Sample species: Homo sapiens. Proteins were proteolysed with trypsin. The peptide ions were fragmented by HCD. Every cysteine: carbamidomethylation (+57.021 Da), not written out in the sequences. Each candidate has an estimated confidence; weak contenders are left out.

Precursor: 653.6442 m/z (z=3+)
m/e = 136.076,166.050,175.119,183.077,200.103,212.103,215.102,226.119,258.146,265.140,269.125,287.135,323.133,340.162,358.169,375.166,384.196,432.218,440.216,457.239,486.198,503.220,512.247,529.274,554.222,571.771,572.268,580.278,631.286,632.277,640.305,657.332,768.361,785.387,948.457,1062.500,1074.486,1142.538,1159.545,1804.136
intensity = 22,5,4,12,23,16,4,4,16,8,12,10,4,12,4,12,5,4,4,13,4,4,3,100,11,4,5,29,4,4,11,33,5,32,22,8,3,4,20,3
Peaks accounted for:
* 136.076 = immonium Y
* 175.119 = y1
* 183.077 = b2-NH3
* 200.103 = b2
* 212.103 = int. PN
* 215.102 = int. VD
* 226.119 = int. QP
* 258.146 = int. SAV
* 265.140 = y4^2+
* 269.125 = b3-H2O
* 287.135 = b3
* 340.162 = b4-H2O
* 358.169 = b4
* 375.166 = int. PNY
* 384.196 = y6-H2O^2+
* 432.218 = y3
* 440.216 = b5-NH3
* 457.239 = b5
* 512.247 = y4-NH3
* 529.274 = y4
* 571.771 = y9-NH3^2+
* 572.268 = y9-NH3^2+ isotope
* 580.278 = y9^2+
* 631.286 = int. PNYQQ
* 640.305 = y5-NH3
* 657.332 = y5
* 768.361 = y6-NH3
* 785.387 = y6
* 948.457 = y7
* 1062.500 = y8
* 1142.538 = y9-NH3
* 1159.545 = y9
Best match: AQSAVVDEPNYQQPQER
P(correct): 99%
PTMs: none
Calculated monoisotopic mass: 1957.9130 Da
Explained intensity: 92%
Cleavages seen: 12 of 16
Neutral mass: 1957.911 Da